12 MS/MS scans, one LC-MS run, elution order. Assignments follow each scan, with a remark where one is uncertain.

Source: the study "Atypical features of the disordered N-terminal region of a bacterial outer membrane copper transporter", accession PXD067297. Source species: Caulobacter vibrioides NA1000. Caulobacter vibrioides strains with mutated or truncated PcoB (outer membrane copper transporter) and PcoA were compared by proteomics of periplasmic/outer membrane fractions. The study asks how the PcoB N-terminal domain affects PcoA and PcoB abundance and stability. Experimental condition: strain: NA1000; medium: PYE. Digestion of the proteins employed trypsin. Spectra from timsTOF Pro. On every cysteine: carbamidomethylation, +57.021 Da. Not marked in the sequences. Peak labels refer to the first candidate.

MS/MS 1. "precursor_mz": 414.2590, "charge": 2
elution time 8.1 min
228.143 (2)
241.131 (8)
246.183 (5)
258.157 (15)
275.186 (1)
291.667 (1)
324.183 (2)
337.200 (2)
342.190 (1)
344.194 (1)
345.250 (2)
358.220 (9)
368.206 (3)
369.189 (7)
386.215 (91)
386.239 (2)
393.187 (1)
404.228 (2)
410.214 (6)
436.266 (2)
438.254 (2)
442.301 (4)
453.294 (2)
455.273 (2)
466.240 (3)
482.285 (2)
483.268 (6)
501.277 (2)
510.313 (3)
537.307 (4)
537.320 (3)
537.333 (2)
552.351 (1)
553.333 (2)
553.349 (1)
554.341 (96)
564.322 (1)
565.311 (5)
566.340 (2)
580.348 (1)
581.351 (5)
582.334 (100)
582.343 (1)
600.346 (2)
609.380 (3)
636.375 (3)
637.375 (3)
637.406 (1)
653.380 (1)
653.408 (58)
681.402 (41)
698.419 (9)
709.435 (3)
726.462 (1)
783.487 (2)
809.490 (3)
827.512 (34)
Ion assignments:
241.131  b2-NH3
246.183  y2
258.157  b2
291.667  b5++
345.250  y3
358.220  a3
368.206  b3-H2O
369.189  b3-NH3
386.215  b3
442.301  y4
455.273  a4
466.240  b4-NH3
483.268  b4
553.333  y5-NH3
554.341  a5
564.322  b5-H2O
565.311  b5-NH3
582.334  b5
653.408  a6
681.402  b6
709.435  y6-NH3
726.462  y6
827.512  p
Best hit: TRQPVVK
Reliability: very high, 99%
Protein match: Stalk cross-band protein StpB (stpB, A0A0H3CAY8)
Residues whose order the peaks leave open: none

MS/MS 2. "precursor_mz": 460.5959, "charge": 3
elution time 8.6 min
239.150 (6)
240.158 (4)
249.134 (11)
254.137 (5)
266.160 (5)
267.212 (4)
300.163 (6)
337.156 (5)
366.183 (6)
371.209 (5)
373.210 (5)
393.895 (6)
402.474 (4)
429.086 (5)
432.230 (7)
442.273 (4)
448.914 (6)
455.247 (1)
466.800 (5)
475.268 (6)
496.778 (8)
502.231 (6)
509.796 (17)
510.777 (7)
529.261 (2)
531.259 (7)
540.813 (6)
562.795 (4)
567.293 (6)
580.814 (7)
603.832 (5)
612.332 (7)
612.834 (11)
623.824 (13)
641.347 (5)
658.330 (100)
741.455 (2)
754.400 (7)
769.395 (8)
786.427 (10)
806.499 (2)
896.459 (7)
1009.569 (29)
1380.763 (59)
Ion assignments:
239.150  b2-NH3
371.209  b3
496.778  y8-NH3++
529.261  y4
562.795  y9++
754.400  y6
1009.569  y8
Best hit: VRDVRPKPCPR
Reliability: high, 90%
Protein match: Stalk cross-band protein StpB (stpB, A0A0H3CAY8)
Residues whose order the peaks leave open: V1-R2, V4-R5, P6-K7, P8-R11

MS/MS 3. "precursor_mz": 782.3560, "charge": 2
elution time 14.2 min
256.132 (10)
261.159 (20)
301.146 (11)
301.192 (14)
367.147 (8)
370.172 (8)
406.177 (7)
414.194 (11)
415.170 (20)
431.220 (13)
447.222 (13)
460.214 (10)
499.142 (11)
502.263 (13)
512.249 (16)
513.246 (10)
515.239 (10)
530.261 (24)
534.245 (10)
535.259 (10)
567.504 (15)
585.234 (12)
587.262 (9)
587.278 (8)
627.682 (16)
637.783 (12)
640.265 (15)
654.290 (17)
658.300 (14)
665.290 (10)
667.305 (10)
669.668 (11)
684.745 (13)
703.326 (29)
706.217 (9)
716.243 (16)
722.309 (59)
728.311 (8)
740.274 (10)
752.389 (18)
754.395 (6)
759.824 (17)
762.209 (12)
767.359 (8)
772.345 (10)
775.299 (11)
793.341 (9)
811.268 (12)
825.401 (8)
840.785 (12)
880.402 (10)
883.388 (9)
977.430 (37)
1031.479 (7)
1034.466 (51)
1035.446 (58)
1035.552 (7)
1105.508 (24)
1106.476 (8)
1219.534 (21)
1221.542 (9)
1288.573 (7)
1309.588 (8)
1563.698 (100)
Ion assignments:
261.159  y3
447.222  y5
502.263  a6
512.249  b6-H2O
530.261  b6
534.245  y6
587.278  b7
665.290  y7
667.305  b8-NH3
703.326  y16++
722.309  y8
793.341  y9
977.430  y11
1034.466  y12
1105.508  y13
1219.534  y14
1288.573  y15-H2O
1563.698  p
Best hit: ASVSNAGPSAGMSADGGK
Reliability: very high, 99%
Protein match: Glucose/fructose transport protein (CCNA_00857, A0A0H3C6H3)
Residues whose order the peaks leave open: A1-S2, V3-S4, P8-S9, A14-D15, G16-K18

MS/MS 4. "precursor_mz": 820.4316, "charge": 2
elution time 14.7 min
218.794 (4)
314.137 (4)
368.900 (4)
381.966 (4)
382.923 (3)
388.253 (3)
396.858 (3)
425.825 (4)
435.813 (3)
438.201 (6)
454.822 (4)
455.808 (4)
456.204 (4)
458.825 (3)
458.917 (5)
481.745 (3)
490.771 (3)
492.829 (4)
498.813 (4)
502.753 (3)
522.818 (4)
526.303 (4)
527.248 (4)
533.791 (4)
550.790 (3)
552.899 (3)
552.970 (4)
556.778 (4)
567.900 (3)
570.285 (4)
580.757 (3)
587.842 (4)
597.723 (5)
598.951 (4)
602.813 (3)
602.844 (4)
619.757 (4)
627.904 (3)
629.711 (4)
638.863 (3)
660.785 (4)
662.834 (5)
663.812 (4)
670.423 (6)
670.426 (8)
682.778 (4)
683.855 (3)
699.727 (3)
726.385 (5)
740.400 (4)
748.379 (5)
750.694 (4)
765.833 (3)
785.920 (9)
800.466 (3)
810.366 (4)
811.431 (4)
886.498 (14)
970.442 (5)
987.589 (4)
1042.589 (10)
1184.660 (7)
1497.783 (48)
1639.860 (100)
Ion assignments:
388.253  y4
438.201  b5-H2O
456.204  b5
527.248  b6
670.426  y7
740.400  y16-H2O++
811.431  p-H2O++
886.498  y9
970.442  b11
1042.589  y11
1184.660  y13
1497.783  y16
1639.860  p
Best hit: AAPSEAAGVSEPGKAAVK
Reliability: high, 90%
Protein match: GTPase Der (der, A0A0H3CA55)
Residues whose order the peaks leave open: P3-E5, G8-V9, S10-E11, P12-K14, A15-K18

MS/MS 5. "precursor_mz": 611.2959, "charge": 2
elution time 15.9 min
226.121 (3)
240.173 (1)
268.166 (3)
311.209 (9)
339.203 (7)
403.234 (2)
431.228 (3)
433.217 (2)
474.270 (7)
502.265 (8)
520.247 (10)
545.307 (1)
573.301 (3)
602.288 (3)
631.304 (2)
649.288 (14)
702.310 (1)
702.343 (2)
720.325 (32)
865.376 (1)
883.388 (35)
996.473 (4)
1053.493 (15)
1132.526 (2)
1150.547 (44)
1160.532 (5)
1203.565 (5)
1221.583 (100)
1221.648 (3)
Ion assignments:
226.121  b3
268.166  int(PGL)
311.209  a4
339.203  b4
431.228  int(PGLY)
433.217  y4
474.270  a5
502.265  b5
520.247  y5
545.307  a6
573.301  b6
602.288  p-H2O++
631.304  int(PGLYAE)
649.288  y6
702.310  y7-H2O
702.343  b7
720.325  y7
865.376  y8-H2O
883.388  y8
996.473  y9
1053.493  y10
1132.526  y11-H2O
1150.547  y11
1221.583  p
Best hit: APGLYAESSNGR
Reliability: very high, 99%
Protein match: TonB-dependent receptor (CCNA_02048, A0A0H3C9P0)
Residues whose order the peaks leave open: S9-R12

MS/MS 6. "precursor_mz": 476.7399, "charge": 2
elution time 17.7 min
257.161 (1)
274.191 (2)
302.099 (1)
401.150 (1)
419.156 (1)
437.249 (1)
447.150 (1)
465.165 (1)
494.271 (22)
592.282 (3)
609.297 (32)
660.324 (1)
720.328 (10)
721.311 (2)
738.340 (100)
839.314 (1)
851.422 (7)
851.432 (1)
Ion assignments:
592.282  y5-NH3
609.297  y5
720.328  y6-H2O
721.311  y6-NH3
738.340  y6
851.422  y7
Best hit: TLESEAFR
Reliability: moderate, 70%

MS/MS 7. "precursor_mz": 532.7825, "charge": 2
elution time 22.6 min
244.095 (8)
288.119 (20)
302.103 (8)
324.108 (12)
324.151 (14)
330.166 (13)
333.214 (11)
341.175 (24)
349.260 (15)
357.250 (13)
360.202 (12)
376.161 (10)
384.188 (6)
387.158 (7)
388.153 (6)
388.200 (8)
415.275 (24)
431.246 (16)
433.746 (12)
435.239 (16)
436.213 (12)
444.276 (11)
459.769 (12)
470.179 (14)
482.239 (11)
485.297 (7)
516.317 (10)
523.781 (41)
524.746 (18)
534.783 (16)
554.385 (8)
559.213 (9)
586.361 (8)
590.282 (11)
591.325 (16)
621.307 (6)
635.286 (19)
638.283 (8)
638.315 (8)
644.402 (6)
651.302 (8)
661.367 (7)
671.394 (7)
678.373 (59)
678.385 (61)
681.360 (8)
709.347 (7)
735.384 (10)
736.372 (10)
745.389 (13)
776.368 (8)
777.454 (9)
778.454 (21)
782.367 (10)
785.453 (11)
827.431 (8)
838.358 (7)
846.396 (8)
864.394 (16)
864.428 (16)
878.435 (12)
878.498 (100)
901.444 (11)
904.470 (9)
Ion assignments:
288.119  b3
330.166  int(ETV)
357.250  y3
431.246  y8-NH3++
523.781  p-H2O++
651.302  b6
661.367  y6-NH3
678.385  y6
777.454  y7
878.498  y8
Best hit: GETVYTGPLK
Reliability: very high, 98%
Protein match: ADP-heptose LPS heptosyltransferase (CCNA_01930, A0A0H3C9G5)
Residues whose order the peaks leave open: G1-E2, Y5-T6, P8-K10

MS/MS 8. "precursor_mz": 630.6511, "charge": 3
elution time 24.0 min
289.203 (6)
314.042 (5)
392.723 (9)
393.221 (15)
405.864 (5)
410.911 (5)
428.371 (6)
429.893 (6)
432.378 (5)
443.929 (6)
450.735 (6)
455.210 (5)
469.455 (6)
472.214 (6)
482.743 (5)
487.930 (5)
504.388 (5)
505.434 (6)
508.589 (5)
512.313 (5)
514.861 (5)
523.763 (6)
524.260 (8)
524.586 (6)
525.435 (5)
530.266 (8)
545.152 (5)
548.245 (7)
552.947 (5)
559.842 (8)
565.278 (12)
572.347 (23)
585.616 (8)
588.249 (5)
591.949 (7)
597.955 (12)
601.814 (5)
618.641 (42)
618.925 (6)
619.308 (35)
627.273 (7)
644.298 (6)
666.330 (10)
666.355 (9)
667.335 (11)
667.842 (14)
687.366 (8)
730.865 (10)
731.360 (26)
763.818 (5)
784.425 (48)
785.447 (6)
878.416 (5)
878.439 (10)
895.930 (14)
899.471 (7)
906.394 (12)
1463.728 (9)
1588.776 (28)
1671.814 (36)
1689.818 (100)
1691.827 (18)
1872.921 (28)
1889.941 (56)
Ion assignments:
392.723  y7++
523.763  y9++
548.245  int(ERFD)
572.347  y5
601.814  y10++
666.330  y11++
687.366  y6
730.865  y12++
784.425  y7
895.930  y15++
899.471  y8
1588.776  y13
1671.814  y14-H2O
1689.818  y14
Best hit: VTTQEERFDPDGQVIR
Reliability: very high, 99%
Protein match: Flagellar M-ring protein (fliF, Q04954)
Residues whose order the peaks leave open: G12-R16

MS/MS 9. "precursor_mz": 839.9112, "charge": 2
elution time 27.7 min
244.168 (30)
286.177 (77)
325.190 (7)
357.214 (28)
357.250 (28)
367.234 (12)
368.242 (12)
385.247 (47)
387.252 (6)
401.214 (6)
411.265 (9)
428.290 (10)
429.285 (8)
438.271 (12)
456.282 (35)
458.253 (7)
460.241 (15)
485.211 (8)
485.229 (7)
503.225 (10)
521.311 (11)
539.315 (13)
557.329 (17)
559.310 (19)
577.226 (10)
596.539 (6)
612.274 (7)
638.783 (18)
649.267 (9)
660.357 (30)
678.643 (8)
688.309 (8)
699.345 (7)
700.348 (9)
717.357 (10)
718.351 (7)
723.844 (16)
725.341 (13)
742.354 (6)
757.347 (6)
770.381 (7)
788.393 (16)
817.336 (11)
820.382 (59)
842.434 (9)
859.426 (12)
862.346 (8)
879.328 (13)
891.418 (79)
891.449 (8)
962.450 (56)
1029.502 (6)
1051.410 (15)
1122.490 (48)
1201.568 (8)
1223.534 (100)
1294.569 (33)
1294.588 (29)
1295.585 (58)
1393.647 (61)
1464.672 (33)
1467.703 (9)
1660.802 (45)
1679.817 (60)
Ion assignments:
244.168  y2
286.177  b3
357.250  a4
367.234  b4-H2O
385.247  b4
438.271  b5-H2O
456.282  b5
460.241  y4
539.315  b6-H2O
557.329  b6
559.310  y5
612.274  y11++
638.783  y12-H2O++
660.357  y6
688.309  y13-H2O++
699.345  b7-H2O
717.357  b7
723.844  y14-H2O++
770.381  b8-H2O
788.393  b8
820.382  y7
859.426  b9
891.418  y8
962.450  y9
1122.490  y10
1201.568  b12-H2O
1223.534  y11
1294.569  y12
1393.647  y13
1464.672  y14
Best hit: TLAVATCAACTVTDPK
Reliability: very high, 99%
Protein match: TonB-dependent receptor (CCNA_02048, A0A0H3C9P0)
Residues whose order the peaks leave open: T1-L2, T13-D14, P15-K16

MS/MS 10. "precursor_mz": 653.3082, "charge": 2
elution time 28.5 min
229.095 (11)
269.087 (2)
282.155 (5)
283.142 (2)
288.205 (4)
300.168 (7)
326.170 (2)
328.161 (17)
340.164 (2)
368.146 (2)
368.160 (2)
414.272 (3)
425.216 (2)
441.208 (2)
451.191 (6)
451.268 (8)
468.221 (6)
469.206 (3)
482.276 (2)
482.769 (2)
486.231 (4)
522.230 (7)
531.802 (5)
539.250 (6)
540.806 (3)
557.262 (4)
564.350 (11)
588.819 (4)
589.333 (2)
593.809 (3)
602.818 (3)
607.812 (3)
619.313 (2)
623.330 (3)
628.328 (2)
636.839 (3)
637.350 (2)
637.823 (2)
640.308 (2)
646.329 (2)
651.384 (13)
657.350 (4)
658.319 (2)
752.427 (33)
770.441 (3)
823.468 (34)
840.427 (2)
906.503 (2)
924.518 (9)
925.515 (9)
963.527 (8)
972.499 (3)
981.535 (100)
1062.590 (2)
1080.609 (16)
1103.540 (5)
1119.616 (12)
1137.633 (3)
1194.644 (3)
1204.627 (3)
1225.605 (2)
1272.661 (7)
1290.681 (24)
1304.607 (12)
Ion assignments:
414.272  y4
657.350  y6
752.427  y7-H2O
770.441  y7
972.499  y9
1103.540  y10
Best hit: MAMDSLQDPVAK
Reliability: high, 90%
Protein match: Soluble lytic murein transglycosylase SdpA (sdpA, A0A0H3C7P1)
Residues whose order the peaks leave open: M1-A2, D4-S5, Q7-D8, P9-K12

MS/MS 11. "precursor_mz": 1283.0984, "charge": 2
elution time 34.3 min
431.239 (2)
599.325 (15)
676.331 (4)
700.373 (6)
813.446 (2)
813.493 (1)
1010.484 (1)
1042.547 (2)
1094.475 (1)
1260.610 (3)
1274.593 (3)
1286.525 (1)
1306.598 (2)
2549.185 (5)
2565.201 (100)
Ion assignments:
431.239  y4
599.325  y6
676.331  b6
700.373  y7
813.446  y8
1042.547  y11
1274.593  p-NH3++
1306.598  b13
2565.201  p
Best hit: DLATFQTNSDGGVGCGTALTPAGQAR
Reliability: high, 90%
Protein match: TonB-dependent receptor (CCNA_03444, A0A0H3CDA5)
Residues whose order the peaks leave open: D1-Q6, T7-V13, G14-C15, G16-A18, P21-A22, G23-R26

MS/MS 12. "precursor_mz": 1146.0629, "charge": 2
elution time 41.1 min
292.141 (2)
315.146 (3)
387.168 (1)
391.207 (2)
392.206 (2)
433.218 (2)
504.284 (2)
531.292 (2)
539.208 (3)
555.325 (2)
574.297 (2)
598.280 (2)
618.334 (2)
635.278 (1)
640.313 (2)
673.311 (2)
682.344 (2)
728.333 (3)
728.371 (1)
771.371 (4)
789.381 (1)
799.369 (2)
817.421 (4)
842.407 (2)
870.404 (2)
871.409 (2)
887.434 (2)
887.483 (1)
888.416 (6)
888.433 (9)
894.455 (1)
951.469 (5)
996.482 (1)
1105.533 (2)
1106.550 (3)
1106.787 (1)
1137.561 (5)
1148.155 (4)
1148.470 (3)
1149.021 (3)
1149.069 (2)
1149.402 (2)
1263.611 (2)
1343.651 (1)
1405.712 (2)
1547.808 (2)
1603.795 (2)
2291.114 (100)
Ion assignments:
391.207  y3
504.284  y4
574.297  b6
618.334  y5
728.333  b8-NH3
799.369  b9-NH3
870.404  b10-NH3
887.434  b10
1106.550  y11
1137.561  p-NH3++
1603.795  y18
2291.114  p
Best hit: GANAFLNGAAPGGSGVGGAFNLM(+15.99)PK
Reliability: high, 90%
Protein match: TonB-dependent receptor (CCNA_03023, A0A0H3CAJ6)
Residues whose order the peaks leave open: G1-L6, G8-A10, P11-S14, G15-F20, M23-K25